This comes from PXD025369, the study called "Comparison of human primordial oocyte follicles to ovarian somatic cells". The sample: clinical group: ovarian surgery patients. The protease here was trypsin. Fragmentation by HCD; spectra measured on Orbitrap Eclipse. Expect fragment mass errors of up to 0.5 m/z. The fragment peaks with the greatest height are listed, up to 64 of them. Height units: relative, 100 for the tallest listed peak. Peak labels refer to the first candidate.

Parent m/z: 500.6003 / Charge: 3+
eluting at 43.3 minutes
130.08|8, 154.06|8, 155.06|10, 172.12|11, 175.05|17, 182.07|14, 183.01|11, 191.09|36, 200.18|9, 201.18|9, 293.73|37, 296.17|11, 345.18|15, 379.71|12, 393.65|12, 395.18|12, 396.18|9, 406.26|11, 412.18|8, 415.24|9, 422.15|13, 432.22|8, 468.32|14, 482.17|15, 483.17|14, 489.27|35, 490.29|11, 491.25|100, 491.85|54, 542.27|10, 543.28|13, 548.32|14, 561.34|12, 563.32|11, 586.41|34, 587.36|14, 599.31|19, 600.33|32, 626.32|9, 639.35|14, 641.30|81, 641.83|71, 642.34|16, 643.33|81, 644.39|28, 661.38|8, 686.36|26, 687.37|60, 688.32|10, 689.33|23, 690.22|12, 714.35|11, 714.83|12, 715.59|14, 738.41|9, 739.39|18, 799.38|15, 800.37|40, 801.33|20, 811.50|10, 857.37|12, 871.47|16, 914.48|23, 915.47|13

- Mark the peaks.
  175.05 (y1) | 191.09 (a2) | 293.73 (y6 2+) | 345.18 (y3) | 393.65 (b6 2+) | 406.26 (y9 2+) | 415.24 (y4-NH3) | 432.22 (y4) | 489.27 (y5) | 490.29 (y5 isotope) | 543.28 (b4-H2O) | 548.32 (y11 2+) | 561.34 (b4) | 586.41 (y6) | 587.36 (y6 isotope) | 626.32 (y7-NH3) | 641.30 (y12 2+) | 643.33 (y7) | 644.39 (y7 isotope) | 661.38 (a5) | 689.33 (b5) | 690.22 (b5 isotope) | 714.35 (y8) | 714.83 (y13 2+) | 811.50 (y9) | 857.37 (b7) | 914.48 (b8) | 915.47 (b8 isotope)

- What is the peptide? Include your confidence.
  AFWRQPAGPGSGIR
Reliability: 0.99

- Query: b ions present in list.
  b4, b5, b6, b7 and b8.

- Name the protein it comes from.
  Inactive C-alpha-formylglycine-generating enzyme 2 (SUMF2, Q8NBJ7), residues 124 to 137.

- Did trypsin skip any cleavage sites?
  Missed after R4; count 1.

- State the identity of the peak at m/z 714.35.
  The peak at m/z 714.35 is y8: the last 8 residues (AGPGSGIR), charge 1+.